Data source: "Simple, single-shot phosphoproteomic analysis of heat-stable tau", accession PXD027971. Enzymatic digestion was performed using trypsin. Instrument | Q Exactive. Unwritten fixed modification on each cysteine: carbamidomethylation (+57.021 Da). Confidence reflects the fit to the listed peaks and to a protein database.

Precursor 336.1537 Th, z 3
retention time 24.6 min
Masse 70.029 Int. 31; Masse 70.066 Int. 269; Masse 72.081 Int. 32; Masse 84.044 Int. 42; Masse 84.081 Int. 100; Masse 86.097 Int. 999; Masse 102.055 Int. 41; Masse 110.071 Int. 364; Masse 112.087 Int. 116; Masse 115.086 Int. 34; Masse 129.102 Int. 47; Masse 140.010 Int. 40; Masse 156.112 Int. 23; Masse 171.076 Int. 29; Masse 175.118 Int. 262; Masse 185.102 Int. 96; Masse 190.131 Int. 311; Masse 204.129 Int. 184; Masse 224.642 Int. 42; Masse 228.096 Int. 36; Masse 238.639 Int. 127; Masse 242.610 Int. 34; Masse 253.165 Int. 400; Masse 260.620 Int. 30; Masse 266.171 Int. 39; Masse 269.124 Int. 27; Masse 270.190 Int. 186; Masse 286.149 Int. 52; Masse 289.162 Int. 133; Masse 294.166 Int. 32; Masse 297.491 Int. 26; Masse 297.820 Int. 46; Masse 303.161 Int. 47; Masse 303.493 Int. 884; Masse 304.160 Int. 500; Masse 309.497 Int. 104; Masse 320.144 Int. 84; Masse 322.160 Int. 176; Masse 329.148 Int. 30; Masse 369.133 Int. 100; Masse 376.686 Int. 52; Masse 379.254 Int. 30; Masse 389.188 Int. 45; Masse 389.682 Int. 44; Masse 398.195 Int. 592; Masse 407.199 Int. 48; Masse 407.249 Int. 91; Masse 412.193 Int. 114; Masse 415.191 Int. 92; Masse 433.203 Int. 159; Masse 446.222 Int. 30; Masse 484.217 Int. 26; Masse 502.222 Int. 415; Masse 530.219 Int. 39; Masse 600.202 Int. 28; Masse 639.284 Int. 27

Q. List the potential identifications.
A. IRHS(ph)EER
Chance of being right: 99%

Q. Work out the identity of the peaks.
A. 84.044 = imm. E-H2O | 86.097 = imm. L/I | 102.055 = imm. E | 110.071 = imm. H | 112.087 = imm. R-NH3 | 175.118 = y1 | 204.129 = b3 2+ | 238.639 = b4-H3PO4 2+ | 253.165 = b2-NH3 | 266.171 = internal-RH-CO | 270.190 = b2 | 286.149 = y2-H2O | 294.166 = internal-RH | 303.161 = b5-H3PO4 2+ | 303.493 = parent-H3PO4 3+ | 304.160 = y2 | 320.144 = y5-H3PO4 2+ | 369.133 = y5 2+ | 379.254 = a3 | 398.195 = y6-H3PO4 2+ | 407.249 = b3 | 415.191 = y3-H2O | 433.203 = y3 | 502.222 = y4-H3PO4 | 600.202 = y4 | 639.284 = y5-H3PO4

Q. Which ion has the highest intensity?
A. m/z 86.097, ion imm. L/I, the immonium ion of leucine or isoleucine.

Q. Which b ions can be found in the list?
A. b2 and b3.

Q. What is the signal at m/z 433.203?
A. The peak at m/z 433.203 is y3: the last 3 residues (EER), charge 1+.